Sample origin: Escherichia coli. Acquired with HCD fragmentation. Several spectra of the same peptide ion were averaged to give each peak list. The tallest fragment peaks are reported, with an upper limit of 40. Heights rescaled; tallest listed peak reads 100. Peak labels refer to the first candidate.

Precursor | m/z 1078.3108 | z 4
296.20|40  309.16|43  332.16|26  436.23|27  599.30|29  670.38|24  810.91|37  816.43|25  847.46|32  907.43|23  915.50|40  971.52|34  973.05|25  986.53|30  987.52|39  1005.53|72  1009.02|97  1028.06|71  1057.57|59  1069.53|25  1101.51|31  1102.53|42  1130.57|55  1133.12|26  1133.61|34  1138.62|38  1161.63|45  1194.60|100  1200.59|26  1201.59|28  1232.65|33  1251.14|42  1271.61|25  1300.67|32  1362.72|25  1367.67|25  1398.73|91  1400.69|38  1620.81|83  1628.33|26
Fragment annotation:
int. PVV: 296.20
b(3): 332.16
y(3): 436.23
b(8): 816.43
y(8): 907.43
b(9): 915.50
b(10): 986.53
y(19)++: 1009.02
b(11): 1057.57
y(10): 1101.51
y(21)++: 1130.57
y(23)++: 1194.60
y(11): 1200.59
y(11) iso1: 1201.59
y(24)++: 1251.14
y(12): 1271.61
y(25)++: 1300.67
y(27)++: 1398.73
Call: M[Oxidation]ALVNLSAVAAPAGTMPVVLGAGWPGVLLHEAVGHGLEGDFNR (probable, 90%)
Modified residues: oxidation on M1
Calculated mass: 4309.2140 Da
Explained intensity: 48%
Cleavages seen: 16 of 42
Protein match: Metalloprotease TldD (tldD, P0AGG8)
Taxon: Escherichia coli
Residues whose order the peaks leave open: M1-L3, V4-A8, P12-M16, P17-V18, G21-A22, G23-W24, P25-E31, G34-H35, G36-D40, F41-R43